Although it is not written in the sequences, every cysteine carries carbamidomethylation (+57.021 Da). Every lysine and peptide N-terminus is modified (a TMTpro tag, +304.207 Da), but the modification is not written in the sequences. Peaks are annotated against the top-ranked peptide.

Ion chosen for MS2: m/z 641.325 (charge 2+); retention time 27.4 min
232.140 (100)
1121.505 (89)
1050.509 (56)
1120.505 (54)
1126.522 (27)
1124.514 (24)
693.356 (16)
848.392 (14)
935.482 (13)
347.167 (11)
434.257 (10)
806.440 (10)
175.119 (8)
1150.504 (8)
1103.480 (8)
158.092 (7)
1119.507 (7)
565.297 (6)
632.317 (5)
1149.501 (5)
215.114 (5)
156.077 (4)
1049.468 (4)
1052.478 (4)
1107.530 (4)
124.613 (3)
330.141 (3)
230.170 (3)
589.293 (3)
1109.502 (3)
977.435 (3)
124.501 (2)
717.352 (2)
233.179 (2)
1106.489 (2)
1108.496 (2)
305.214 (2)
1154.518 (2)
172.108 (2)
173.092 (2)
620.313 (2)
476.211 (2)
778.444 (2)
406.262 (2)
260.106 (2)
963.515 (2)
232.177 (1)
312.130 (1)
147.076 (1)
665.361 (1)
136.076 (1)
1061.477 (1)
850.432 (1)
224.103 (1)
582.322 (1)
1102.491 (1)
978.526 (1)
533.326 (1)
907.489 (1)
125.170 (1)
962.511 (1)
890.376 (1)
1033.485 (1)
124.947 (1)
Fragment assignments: y1 175.119, y2 232.140, y3 347.167, y4 476.211, y5 589.293, y6 717.352, y7 848.392, b1 434.257, b2 565.297, b3 693.356, b4 806.440, b5 935.482, b6 1050.509, b7 1107.530, y1-NH3 158.092, y2-NH3 215.114, y3-NH3 330.141, b6-NH3 1033.485, a1 406.262, a3 665.361, a4 778.444, a5 907.489, precursor-H2O^2 632.317, int MQ 260.106, whole tag 305.214
Candidates, best first:
1) EMQLEDGR (high)
Modifications: only the fixed ones
Chemical formula: C46[13C]7H89N13[15N]2O19S
Matched intensity: 50%
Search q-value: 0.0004
Protein's organism: Mus musculus

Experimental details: The sample was sourced from Mus musculus. Proximity biotinylation with an Arl13b-TurboID knock-in mouse was used to map the proteome of primary cilia in brain and compare it with kidney cilia. Streptavidin-enriched biotinylated proteins from TurboID and control tissues were quantified by multiplexed TMTpro proteomics after high-pH fractionation. enzyme=trypsin. The experiment used HCD for fragmentation.